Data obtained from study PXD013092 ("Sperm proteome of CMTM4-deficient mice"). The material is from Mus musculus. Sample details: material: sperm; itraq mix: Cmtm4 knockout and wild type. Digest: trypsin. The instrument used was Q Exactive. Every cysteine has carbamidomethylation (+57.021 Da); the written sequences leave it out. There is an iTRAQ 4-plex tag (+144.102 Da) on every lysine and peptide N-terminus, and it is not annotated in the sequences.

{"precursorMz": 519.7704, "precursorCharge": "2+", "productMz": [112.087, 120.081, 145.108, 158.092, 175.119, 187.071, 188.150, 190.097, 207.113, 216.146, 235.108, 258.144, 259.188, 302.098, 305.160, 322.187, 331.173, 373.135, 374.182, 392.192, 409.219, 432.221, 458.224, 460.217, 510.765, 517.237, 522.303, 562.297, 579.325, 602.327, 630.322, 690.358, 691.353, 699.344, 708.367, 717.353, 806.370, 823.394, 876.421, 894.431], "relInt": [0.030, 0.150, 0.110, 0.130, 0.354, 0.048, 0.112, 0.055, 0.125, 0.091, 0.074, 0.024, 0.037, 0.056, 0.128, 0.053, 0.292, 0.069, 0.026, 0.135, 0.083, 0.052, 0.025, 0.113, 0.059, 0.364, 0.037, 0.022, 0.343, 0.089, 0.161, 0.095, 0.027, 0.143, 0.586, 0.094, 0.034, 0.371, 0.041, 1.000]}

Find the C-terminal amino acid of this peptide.
Arginine, symbol R.

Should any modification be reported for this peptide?
None.

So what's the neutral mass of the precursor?
Computed: 1037.526 Da. Method: (m/z − 1.00728) × 2.

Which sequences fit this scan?
ADEGISFR (confident, 99%)

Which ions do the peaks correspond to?
175.119 -> y1 +R, 322.187 -> y2 +F, 409.219 -> y3 +S, 522.303 -> y4 +I, 579.325 -> y5 +G, 708.367 -> y6 +E, 823.394 -> y7 +D, 216.146 -> b1 +A, 331.173 -> b2 +D, 460.217 -> b3 +E, 517.237 -> b4 +G, 630.322 -> b5 +I, 717.353 -> b6 +S, 158.092 -> y1-NH3, 305.160 -> y2-NH3, 392.192 -> y3-NH3, 562.297 -> y5-NH3, 690.358 -> y6-H2O, 806.370 -> y7-NH3, 699.344 -> b6-H2O, 188.150 -> a1, 432.221 -> a3, 602.327 -> a5, 510.765 -> parent-H2O++, 187.071 -> internal EG, 207.113 -> internal SF-CO, 235.108 -> internal SF, 258.144 -> internal GIS, 302.098 -> internal DEG, 112.087 -> imm(R-NH3), 120.081 -> imm(F), 145.108 -> intact tag